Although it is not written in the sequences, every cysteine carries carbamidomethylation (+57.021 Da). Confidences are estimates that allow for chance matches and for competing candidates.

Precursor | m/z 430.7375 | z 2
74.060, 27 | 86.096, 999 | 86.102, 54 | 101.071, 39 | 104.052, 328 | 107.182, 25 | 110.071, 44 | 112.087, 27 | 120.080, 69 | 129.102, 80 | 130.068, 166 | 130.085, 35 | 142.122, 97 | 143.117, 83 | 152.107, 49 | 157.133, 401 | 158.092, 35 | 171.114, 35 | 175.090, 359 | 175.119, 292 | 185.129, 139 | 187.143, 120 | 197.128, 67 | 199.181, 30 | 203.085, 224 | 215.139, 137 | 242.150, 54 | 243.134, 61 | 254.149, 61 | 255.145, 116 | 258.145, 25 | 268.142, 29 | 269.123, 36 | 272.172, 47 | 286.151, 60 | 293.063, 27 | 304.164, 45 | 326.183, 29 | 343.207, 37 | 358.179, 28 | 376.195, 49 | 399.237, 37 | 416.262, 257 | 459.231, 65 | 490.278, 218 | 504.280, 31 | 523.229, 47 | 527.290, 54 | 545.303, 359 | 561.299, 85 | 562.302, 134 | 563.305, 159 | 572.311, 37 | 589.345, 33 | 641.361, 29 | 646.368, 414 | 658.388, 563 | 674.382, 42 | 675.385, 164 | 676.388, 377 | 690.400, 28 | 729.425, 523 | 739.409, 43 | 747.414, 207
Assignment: MALELQR (prob. 99%)
Mods: none
Molecular formula: C36H65N11O11S
Monoisotopic mass: 859.4586 Da
Mass error: +2.2 ppm
Matched intensity: 58%
Bonds covered: 5 of 6
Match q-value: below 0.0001
Protein's organism: Toxoplasma gondii
Measured neutral mass: 859.460 Da
Fragment assignments: 86.10: L/I immonium, 101.07: Q immonium, 104.05: M immonium, 112.09: R-NH3 immonium, 157.13: internal AL-CO, 158.09: y1-NH3, 175.09: a2, 175.12: y1, 185.13: internal AL, 203.09: b2, 215.14: internal LE-CO, 242.15: internal LQ, 243.13: internal LE, 286.15: y2-NH3, 399.24: y3-NH3, 416.26: y3, 527.29: y4-H2O, 545.30: y4, 641.36: y5-NH3, 658.39: y5, 729.43: y6

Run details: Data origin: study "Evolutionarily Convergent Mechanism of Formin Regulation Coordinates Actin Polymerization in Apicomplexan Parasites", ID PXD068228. Sample from Toxoplasma gondii ME49. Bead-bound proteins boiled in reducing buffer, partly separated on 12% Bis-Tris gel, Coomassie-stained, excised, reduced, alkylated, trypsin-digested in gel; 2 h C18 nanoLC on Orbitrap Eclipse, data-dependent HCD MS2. Sample details: strain: ME49; extract: in-gel tryptic digest. The protein sample was treated with trypsin for digestion. Measured on Orbitrap Eclipse.